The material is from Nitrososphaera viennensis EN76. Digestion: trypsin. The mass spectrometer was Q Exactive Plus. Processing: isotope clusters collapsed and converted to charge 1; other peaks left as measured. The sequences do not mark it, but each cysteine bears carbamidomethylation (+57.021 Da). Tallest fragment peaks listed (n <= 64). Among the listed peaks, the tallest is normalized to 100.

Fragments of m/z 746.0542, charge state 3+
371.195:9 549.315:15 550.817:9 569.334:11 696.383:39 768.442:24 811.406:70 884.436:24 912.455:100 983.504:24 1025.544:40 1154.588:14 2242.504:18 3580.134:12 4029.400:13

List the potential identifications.
1) LQEVVEGEVVEITDFGAFVR 0.99

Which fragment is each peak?
- b3, 371.20
- y5, 549.32
- b5, 569.33
- y6, 696.38
- y7, 811.41
- b8, 884.44
- y8, 912.46
- b9, 983.50
- y9, 1025.54
- y10, 1154.59

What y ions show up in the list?
y5, y6, y7, y8, y9 and y10.

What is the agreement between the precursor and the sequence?
m/z calculated: 746.0547. Resulting error: -0.7 ppm.

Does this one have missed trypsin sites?
Missed sites: 0.

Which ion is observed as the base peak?
m/z 912.455 is identified as y8, representing the last 8 residues (TDFGAFVR), charge 1+.